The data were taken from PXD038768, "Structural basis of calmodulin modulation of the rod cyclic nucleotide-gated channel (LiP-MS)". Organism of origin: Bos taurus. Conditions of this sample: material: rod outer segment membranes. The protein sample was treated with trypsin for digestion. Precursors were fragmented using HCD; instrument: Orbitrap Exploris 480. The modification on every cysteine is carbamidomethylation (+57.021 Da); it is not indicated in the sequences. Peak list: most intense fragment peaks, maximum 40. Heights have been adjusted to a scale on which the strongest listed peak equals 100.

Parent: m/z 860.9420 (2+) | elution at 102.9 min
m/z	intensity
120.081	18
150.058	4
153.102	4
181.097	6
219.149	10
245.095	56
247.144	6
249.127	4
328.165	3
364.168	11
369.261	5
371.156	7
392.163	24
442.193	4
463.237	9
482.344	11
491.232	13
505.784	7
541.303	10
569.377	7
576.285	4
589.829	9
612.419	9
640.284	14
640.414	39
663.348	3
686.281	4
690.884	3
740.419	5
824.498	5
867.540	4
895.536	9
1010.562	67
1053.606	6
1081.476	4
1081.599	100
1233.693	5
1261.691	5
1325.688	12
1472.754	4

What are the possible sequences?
{"RVIISAPSADAPM[Oxidation]FVM": "99%"}

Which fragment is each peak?
1081.599 = b(11) | 1010.562 = b(10) | 245.095 = int(PM[Oxidation]) | 640.414 = b(6) | 392.163 = int(PM[Oxidation]F) | 120.081 = imm(F) | 640.284 = y(5) | 491.232 = int(PM[Oxidation]FV) | 1325.688 = b(13) | 482.344 = b(4) | 541.303 = b(11)++ | 219.149 = int(FV-CO) | 612.419 = a(6) | 589.829 = b(12)++ | 895.536 = b(9) | 569.377 = b(5) | 371.156 = int(PSAD) | 505.784 = b(10)++ | 247.144 = int(FV) | 1053.606 = a(11) | 369.261 = b(3) | 1261.691 = b(13)-CH4SO | 824.498 = b(8) | 442.193 = int(PSADA) | 249.127 = y(2) | 576.285 = y(5)-CH4SO | 1472.754 = b(14) | 867.540 = a(9) | 1081.476 = y(10) | 150.058 = y(1) | 663.348 = b(13)++